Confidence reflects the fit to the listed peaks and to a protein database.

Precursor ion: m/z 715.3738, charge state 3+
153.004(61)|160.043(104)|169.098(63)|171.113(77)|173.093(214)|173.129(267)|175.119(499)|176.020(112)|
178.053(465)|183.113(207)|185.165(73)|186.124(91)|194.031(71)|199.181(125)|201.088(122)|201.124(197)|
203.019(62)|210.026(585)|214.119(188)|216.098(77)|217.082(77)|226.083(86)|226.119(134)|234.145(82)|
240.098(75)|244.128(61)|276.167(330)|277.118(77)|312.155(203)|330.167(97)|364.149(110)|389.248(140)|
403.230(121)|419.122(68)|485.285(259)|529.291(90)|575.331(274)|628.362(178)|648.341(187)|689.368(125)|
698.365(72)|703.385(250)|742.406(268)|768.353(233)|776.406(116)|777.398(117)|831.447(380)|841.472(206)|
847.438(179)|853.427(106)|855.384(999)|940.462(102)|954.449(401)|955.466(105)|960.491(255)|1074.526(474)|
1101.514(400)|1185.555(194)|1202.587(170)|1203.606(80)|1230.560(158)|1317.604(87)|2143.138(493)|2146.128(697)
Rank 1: TADKLVNVTQNEQQWITR
How sure: 99%
PTMs: none
Monoisotopic mass: 2143.1022 Da
Cleavages seen: 14 of 17
Neutral mass: 2143.100 Da
Peak assignments:
175.12  y1
276.17  y2
389.25  y3
575.33  y4
703.39  y5
831.45  y6
960.49  y7
1074.53  y8
1202.59  y9
173.09  b2
529.29  b5
628.36  b6
742.41  b7
841.47  b8
186.12  y3-18^2
1185.56  y9-17
648.34  b12-18^2
776.41  b14-18^2

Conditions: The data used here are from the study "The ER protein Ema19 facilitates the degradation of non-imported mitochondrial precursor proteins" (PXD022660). Organisms in this study: Chlamydomonas reinhardtii and Saccharomyces cerevisiae. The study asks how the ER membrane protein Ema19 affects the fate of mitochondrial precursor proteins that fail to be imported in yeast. Protein digestion was performed with trypsin. Recorded on Q Exactive HF. The peak lists were processed by MaxQuant, which moves fragments of known charge to their 1+ m/z.